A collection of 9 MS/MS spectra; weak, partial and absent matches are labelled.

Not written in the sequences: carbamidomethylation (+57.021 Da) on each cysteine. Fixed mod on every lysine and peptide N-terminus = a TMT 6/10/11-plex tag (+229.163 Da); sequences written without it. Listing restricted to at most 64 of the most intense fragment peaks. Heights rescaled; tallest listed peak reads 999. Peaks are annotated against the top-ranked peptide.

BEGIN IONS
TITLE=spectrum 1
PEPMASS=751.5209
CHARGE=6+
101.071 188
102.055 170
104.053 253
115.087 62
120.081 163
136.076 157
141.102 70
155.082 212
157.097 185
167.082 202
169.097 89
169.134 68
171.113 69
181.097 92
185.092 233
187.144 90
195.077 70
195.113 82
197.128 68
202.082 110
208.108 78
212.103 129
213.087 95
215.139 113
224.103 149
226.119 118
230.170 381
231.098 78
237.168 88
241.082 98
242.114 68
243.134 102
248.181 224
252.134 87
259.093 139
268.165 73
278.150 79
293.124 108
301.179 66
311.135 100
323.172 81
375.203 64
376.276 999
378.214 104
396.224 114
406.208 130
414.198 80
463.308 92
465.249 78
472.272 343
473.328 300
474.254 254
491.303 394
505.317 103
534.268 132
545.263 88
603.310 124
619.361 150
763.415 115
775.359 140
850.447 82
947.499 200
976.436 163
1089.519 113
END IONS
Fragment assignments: no ion series assigned
Peptide call: no confident match
Observed mass: 4503.082 Da

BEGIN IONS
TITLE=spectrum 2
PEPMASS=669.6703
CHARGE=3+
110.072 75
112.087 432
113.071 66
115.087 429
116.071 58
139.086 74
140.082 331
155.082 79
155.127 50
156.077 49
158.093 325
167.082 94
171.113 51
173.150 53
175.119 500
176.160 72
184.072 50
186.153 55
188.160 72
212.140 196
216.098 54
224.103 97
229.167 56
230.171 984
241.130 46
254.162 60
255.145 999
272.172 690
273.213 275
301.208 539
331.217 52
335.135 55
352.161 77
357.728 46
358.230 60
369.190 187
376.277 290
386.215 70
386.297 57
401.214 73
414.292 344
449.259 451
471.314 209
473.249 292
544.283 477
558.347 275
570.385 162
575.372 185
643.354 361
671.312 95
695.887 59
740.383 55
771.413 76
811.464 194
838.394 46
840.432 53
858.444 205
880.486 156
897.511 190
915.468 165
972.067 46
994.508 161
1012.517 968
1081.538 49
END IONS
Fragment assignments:
m/z 175.119: y1 +R
m/z 272.172: y2 +P
m/z 386.215: y3 +N
m/z 473.249: y4 +S
m/z 544.283: y5 +A
m/z 643.354: y6 +V
m/z 771.413: y7 +Q
m/z 858.444: y8 +S
m/z 915.468: y9 +G
m/z 1012.517: y10 +P
m/z 301.208: b1 +A
m/z 414.292: b2 +L
m/z 471.314: b3 +G
m/z 558.347: b4 +S
m/z 357.728: b5^2+ +R
m/z 158.093: y1-NH3
m/z 254.162: y2-H2O
m/z 255.145: y2-NH3
m/z 369.190: y3-NH3
m/z 840.432: y8-H2O
m/z 994.508: y10-H2O
m/z 1081.538: y11-H3PO4
m/z 811.464: b6-NH3
m/z 897.511: b7-H3PO4
m/z 449.259: b7-H3PO4^2+
m/z 273.213: a1
m/z 386.297: a2
m/z 155.082: int(PG)
m/z 171.113: int(LG)
m/z 216.098: int(SQ)
m/z 112.087: Imm-R-NH3
m/z 230.171: cleaved tag
Peptide call: ALGSRNS(ph)PGSQVASNPR
ID confidence: very high
Alternatives: none
Error: -0.3 ppm | Taxon: Homo sapiens | Observed mass: 2005.989 Da

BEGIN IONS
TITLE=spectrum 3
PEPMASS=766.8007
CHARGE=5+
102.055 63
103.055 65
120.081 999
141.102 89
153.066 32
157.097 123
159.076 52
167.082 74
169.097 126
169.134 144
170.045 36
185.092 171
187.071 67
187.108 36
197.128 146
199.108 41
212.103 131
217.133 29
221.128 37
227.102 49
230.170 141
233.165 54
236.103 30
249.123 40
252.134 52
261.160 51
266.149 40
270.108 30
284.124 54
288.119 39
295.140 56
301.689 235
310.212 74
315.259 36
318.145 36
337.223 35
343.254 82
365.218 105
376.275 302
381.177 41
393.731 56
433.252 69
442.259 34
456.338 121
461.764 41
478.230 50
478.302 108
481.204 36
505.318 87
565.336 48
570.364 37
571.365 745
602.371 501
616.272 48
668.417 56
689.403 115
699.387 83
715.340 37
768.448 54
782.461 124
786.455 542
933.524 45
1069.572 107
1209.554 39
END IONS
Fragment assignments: no ion series assigned
Peptide call: no peptide assigned
Observed mass: 3828.967 Da

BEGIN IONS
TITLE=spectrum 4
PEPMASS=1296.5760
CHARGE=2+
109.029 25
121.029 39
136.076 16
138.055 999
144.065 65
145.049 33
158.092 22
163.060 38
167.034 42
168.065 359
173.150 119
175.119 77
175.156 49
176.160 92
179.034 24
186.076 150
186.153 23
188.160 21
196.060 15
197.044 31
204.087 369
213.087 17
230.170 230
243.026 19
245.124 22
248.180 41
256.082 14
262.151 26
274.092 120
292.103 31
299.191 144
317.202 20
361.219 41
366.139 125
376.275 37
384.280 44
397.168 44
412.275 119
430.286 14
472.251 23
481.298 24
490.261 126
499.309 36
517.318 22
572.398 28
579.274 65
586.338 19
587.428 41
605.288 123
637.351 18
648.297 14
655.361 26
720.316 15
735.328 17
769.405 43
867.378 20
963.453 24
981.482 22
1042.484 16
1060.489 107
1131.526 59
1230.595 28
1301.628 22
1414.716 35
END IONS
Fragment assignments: no ion series assigned
Peptide call: unassigned
Observed mass: 2591.137 Da

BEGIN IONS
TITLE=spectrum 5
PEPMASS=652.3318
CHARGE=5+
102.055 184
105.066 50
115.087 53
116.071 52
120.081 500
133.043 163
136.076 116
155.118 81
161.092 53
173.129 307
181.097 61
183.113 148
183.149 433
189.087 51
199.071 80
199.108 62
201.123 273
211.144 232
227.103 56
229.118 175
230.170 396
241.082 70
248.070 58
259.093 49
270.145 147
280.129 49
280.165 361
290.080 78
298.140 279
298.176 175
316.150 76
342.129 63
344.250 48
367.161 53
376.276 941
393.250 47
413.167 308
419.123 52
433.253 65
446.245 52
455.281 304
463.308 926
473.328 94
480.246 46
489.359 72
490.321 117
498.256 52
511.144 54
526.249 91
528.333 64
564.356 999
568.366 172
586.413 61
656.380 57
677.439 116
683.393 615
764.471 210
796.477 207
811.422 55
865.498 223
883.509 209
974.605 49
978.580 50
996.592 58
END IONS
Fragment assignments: no ion series assigned
Peptide call: none found
Observed mass: 3256.623 Da

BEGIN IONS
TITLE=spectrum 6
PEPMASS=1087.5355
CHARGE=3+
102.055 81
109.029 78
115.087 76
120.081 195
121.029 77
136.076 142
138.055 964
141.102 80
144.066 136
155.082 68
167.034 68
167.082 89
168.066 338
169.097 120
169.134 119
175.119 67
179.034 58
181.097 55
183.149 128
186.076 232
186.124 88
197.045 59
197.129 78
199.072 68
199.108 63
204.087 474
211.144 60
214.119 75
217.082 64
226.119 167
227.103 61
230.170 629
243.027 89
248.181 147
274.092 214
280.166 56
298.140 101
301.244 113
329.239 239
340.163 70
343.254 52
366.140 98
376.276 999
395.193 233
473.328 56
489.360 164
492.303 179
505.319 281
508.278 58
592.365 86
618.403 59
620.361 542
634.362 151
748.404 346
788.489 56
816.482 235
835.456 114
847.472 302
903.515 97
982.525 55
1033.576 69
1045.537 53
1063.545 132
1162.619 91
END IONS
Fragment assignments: no ion series assigned
Peptide call: no peptide assigned
Observed mass: 3259.585 Da

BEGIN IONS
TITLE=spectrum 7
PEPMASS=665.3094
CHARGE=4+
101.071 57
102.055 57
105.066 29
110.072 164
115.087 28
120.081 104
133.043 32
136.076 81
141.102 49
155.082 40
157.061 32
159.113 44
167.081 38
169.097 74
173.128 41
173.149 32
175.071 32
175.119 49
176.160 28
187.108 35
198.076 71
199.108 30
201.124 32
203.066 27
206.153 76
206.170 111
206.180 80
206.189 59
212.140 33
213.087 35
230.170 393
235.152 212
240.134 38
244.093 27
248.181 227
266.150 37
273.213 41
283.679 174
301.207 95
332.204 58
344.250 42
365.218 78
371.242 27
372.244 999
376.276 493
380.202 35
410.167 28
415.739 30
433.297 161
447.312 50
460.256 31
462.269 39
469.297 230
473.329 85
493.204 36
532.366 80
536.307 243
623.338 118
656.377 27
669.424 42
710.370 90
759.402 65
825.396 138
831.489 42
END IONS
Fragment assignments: no ion series assigned
Peptide call: not identified
Observed mass: 2657.208 Da

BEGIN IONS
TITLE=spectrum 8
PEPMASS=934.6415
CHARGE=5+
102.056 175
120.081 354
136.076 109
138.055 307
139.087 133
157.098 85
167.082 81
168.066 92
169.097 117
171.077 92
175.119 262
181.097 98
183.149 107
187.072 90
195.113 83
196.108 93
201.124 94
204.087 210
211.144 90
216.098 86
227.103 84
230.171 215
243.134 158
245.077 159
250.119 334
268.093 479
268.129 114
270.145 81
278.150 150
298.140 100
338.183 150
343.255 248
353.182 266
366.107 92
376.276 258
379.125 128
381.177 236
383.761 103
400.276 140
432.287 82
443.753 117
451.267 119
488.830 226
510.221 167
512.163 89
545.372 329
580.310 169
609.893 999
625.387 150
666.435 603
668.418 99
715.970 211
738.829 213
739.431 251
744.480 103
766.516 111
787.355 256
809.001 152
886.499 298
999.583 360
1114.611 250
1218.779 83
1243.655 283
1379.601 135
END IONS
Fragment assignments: no ion series assigned
Peptide call: unidentified
Observed mass: 4668.171 Da

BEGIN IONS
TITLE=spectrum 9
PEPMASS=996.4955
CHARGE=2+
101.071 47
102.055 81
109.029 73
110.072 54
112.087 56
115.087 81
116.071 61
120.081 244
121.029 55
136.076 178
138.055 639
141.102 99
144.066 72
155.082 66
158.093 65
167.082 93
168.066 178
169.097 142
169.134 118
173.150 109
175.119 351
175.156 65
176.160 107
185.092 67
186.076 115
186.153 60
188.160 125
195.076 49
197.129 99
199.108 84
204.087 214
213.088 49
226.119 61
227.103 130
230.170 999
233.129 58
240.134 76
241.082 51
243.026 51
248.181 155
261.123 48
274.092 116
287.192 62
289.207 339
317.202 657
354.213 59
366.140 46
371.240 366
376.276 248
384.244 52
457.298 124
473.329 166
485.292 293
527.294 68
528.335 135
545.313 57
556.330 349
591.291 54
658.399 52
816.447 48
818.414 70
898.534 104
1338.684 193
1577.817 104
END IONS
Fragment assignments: no ion series assigned
Peptide call: unassigned
Observed mass: 1990.976 Da

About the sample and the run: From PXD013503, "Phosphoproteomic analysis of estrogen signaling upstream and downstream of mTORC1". The sample analysed here came from Homo sapiens. What were the spectra measured on? Q Exactive.